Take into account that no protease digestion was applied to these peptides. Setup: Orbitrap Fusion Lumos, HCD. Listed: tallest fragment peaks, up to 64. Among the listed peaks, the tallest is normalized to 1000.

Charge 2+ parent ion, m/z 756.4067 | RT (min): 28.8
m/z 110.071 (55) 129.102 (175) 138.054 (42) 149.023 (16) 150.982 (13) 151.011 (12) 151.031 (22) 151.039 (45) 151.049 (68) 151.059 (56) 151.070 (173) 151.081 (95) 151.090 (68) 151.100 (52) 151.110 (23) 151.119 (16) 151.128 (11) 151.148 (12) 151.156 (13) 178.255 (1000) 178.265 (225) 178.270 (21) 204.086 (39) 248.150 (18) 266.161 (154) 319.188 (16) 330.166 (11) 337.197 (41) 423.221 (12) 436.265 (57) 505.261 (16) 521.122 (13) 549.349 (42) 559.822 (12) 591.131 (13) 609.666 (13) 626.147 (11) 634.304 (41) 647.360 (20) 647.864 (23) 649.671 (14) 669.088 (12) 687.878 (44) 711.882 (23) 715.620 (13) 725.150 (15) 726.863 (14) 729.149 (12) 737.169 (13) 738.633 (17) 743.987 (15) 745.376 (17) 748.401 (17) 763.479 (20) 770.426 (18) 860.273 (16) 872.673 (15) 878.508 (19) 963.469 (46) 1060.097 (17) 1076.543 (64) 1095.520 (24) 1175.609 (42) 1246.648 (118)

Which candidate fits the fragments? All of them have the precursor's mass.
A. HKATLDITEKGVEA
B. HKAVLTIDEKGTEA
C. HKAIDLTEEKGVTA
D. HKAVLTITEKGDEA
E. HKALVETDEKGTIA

It's B: HKAVLTIDEKGTEA.

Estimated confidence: 99%
Assigned peaks: H immonium at 110.071; b2-H2O at 248.150; b2 at 266.161; b3-H2O at 319.188; internal TID at 330.166; b3 at 337.197; b4 at 436.265; y5 at 505.261; b5 at 549.349; y6 at 634.304; b12++ at 647.360; b12++ isotope at 647.864; y13++ at 687.878; b13++ at 711.882; b7 at 763.479; b8 at 878.508; y9 at 963.469; y10 at 1076.543; y11 at 1175.609; y12 at 1246.648